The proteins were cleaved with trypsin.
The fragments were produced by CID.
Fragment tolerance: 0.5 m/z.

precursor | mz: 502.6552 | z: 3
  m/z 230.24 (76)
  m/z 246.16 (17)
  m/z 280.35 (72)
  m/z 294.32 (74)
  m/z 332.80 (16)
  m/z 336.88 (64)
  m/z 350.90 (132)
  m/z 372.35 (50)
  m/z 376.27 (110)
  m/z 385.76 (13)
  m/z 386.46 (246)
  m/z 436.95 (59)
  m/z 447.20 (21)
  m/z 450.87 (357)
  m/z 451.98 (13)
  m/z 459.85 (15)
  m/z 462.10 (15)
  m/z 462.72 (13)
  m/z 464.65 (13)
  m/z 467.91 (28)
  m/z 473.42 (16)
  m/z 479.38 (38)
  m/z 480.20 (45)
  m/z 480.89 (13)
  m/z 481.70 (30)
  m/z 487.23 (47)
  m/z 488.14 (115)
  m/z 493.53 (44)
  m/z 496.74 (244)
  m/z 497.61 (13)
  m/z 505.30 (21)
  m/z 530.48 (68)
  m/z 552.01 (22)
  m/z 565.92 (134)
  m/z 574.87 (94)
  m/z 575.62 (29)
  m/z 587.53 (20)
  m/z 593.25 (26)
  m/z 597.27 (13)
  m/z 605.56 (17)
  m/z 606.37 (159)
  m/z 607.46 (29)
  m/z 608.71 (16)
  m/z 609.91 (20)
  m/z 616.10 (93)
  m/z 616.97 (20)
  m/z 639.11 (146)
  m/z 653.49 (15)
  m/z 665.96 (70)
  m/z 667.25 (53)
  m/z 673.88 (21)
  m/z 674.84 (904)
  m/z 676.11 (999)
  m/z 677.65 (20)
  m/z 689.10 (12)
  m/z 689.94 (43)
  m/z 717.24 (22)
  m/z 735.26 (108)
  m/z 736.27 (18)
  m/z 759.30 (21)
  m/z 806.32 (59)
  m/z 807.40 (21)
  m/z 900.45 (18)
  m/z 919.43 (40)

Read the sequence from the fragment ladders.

Since the precursor at m/z 502.6552 has charge 3+, its neutral mass is 1504.944 Da.

y ions read from the C-terminal end; the starting point is water plus a proton (19.018):
y1 376.27: +357.25 = K(+229.16)
y2 505.30: +129.03 = E
y3 606.37: +101.07 = T
y4 735.26: +128.89 = E
y5 806.32: +71.06 = A
y6 919.43: +113.11 = L/I
Interval from the last y ion to the full peptide (MH+): 586.52 = K(+229.16) with the terminal +229.16

The peptide [TMT6plex]-K[TMT6plex]LAETEK[TMT6plex] is the match, with a theoretical mass of 1504.943 Da. Telling L from I takes more than these masses.

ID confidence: 99%
Matched peaks:
- b4 2+, 450.87
- b3 2+, 386.46
- precursor-H2O 3+, 496.74
- y3, 606.37
- b6 2+, 565.92
- b2 2+, 350.90
- y2-NH3, 488.14
- y1, 376.27
- y4, 735.26
- y5, 806.32
- y2-H2O, 487.23
- y6, 919.43
- y3 13C, 607.46
- y2, 505.30
- y5 13C, 807.40
- b1, 587.53
- y4 13C, 736.27